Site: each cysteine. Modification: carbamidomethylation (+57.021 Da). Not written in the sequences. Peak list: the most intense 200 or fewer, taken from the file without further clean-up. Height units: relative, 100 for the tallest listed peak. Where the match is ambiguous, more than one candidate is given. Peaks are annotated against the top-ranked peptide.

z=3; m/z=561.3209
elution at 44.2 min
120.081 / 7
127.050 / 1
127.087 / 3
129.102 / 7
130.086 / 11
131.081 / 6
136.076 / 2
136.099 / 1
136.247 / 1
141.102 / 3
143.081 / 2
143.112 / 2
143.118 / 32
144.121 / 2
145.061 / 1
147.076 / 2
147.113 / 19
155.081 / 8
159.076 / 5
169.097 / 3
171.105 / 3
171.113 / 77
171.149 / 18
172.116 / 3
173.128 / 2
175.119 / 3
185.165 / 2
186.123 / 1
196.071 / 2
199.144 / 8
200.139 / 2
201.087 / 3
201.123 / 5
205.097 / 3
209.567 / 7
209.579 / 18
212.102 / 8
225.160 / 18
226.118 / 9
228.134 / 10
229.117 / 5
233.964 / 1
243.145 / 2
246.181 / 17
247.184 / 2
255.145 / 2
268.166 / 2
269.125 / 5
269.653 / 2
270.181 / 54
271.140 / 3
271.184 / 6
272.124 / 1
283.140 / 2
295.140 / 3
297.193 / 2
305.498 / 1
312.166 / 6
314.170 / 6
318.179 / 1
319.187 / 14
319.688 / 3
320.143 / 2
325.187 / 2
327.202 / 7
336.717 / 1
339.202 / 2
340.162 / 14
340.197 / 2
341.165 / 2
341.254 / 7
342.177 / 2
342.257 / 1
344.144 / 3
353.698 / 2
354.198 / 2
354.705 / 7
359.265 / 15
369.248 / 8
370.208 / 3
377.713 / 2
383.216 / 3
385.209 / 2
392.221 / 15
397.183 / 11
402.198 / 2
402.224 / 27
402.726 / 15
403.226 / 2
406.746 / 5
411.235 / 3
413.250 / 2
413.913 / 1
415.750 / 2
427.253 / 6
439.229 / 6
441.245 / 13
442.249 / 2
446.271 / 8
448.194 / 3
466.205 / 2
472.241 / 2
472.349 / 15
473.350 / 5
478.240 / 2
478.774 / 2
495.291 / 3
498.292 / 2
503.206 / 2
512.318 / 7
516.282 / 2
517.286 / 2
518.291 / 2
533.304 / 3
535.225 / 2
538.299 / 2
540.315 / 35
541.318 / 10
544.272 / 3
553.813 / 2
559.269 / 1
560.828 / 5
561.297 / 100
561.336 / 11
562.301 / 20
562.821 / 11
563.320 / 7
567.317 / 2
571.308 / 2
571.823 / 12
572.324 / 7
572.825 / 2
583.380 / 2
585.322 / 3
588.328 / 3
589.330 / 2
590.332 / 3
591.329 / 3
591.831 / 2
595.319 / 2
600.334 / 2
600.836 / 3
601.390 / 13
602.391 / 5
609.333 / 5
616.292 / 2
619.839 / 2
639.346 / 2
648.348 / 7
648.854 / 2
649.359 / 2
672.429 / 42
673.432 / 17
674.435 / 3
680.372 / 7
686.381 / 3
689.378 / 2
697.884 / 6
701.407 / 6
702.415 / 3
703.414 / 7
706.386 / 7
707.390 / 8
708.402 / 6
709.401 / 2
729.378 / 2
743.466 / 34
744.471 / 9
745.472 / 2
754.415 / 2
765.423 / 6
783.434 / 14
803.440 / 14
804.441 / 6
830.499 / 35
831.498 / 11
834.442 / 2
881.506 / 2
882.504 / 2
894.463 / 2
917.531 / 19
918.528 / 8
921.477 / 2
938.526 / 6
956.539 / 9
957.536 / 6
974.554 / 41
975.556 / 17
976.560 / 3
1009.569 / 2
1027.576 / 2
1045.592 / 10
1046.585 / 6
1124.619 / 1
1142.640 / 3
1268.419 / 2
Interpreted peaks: 147.11: y1, 246.18: y2, 359.27: y3, 472.35: y4, 601.39: y5, 672.43: y6, 336.72: y6++, 743.47: y7, 830.50: y8, 415.75: y8++, 917.53: y9, 974.55: y10, 1045.59: y11, 1142.64: y12, 571.82: y12++, 600.33: y13++, 171.11: b2, 270.18: b3, 369.25: b4, 540.32: b7, 765.42: b10, 129.10: y1-H2O, 130.09: y1-NH3, 341.25: y3-H2O, 583.38: y5-H2O, 406.75: y8-H2O++, 956.54: y10-H2O, 478.77: y10-H2O++, 1027.58: y11-H2O, 591.33: y13-H2O++, 619.84: y14-H2O++, 648.35: y15-H2O++, 697.88: y16-H2O++, 783.43: y18-NH3++, 834.44: b11-H2O, 921.48: b12-H2O, 143.12: a2, 512.32: a7, 127.05: internal GS-H2O, 127.09: internal GP-CO, 131.08: internal SA-CO, 141.10: internal PA-CO, 143.08: internal AA, 145.06: internal GS, 155.08: internal GP, 159.08: internal SA, 169.10: internal PA, 171.15: internal VV-CO, 199.14: internal VV, 201.09: internal AE, 212.10: internal GGP, 226.12: internal GPA, 269.13: internal GGGP, 271.14: internal VGGG, 272.12: internal AAE, 283.14: internal GGPA, 314.17: internal AEI, 327.20: internal AVVG, 385.21: internal AAEI, 427.25: internal AEIL, 144.12: a2 iso1, 172.12: b2 iso1, 247.18: y2 iso1, 271.18: b3 iso1, 342.26: y3-H2O iso1, 473.35: y4 iso1, 541.32: b7 iso1, 572.32: y12++ iso1, 572.83: y12++ iso2, 591.83: y13-H2O++ iso1, 600.84: y13++ iso1, 602.39: y5 iso1, 648.85: y15-H2O++ iso1, 649.36: y15-H2O++ iso2, 673.43: y6 iso1, 674.44: y6 iso2, 744.47: y7 iso1, 745.47: y7 iso2, 831.50: y8 iso1, 918.53: y9 iso1, 957.54: y10-H2O iso1, 975.56: y10 iso1, 976.56: y10 iso2
Call: VAVVGGGPAGSSAAEILVK 99%
Calculated mass: 1680.9410 Da | Precursor mass error: -0.1 ppm | Intensity explained: 58% | Cleavages seen: 16 of 18 | From protein: Geranylgeranyl diphosphate reductase (chlP, Q55087) | Protein positions: 5-23 | Order not fixed by the main ion series: V1-A2

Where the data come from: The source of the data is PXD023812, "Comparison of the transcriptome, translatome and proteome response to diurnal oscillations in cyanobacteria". The biological source of the sample is Synechocystis sp. PCC 6803 substr. GT-I. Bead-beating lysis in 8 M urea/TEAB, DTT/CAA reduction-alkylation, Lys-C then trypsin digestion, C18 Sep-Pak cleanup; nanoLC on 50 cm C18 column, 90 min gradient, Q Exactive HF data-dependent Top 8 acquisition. Experimental condition: strain: PCC 6803 substrain GT-I; material: cells; medium: BG-11; setting: turbidostat photobioreactor, artificial day-night light regime, 7% CO2. The digesting enzyme was trypsin. Instrument = Q Exactive HF; fragmentation = HCD.